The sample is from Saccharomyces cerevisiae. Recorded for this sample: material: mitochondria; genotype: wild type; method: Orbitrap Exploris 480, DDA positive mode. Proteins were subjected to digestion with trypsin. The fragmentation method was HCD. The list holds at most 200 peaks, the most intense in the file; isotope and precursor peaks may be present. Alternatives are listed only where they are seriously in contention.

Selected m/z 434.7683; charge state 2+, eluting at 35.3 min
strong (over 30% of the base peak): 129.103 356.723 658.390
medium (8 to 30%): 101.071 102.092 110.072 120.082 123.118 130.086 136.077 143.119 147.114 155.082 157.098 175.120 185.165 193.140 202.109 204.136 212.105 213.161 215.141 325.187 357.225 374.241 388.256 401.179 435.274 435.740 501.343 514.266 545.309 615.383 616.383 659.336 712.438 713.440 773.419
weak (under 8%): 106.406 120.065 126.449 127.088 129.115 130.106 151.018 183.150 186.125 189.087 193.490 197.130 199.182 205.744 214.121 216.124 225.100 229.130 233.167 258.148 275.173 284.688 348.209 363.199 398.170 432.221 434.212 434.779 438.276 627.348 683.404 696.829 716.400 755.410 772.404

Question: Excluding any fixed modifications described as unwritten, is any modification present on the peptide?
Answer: Modifications to report: none.

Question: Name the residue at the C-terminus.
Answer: Lysine, i.e. K.

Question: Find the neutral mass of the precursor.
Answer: 867.522 Da, i.e. (m/z − 1.00728) × 2.

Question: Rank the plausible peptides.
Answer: GVPNLLQK, 99%

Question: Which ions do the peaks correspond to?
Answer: 101.07 -> Q immonium | 129.10 -> a2 | 130.09 -> y1-NH3 | 130.11 -> a2 13C | 147.11 -> y1 | 157.10 -> b2 | 258.15 -> y2-NH3 | 275.17 -> y2 | 325.19 -> int. PNL | 348.21 -> y6-NH3++ | 356.72 -> y6++ | 357.23 -> y6++ 13C | 388.26 -> y3 | 438.28 -> int. PNLL | 501.34 -> y4 | 615.38 -> y5 | 616.38 -> y5 13C | 712.44 -> y6 | 713.44 -> y6 13C

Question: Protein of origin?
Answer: Uncharacterized protein YGR053C (YGR053C, P53234), residues 42 to 49.